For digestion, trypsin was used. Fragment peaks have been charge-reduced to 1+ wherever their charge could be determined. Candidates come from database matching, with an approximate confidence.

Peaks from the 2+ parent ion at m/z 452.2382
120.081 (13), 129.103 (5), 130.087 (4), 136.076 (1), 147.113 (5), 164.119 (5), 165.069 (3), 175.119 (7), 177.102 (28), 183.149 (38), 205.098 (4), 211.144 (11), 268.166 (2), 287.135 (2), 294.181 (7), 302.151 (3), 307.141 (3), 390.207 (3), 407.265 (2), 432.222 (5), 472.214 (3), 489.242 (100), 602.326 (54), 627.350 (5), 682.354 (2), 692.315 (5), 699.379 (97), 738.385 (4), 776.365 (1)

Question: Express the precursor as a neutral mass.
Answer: The neutral mass is 902.462 Da, from (m/z − 1.00728) × 2.

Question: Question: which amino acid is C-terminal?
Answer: Arginine (R)

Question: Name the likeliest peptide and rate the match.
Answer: GFPLGGAER
Confidence in the match: 0.99

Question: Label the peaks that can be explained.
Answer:
120.08 immonium F
175.12 y1
177.10 a2
183.15 PL-CO internal
205.10 b2
211.14 PL internal
268.17 PLG internal
287.14 y2-NH3
302.15 b3
432.22 y4
472.21 y5-NH3
489.24 y5
602.33 y6
682.35 y7-NH3
699.38 y7

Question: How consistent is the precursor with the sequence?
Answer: Calculated m/z 452.2378 implies an error of +0.9 ppm.

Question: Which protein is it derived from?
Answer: RNA-binding protein spenito (LOC113504866, A0A7E5WR89, Trichoplusia ni), residues 435 to 443.

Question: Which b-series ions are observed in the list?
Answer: b2 and b3.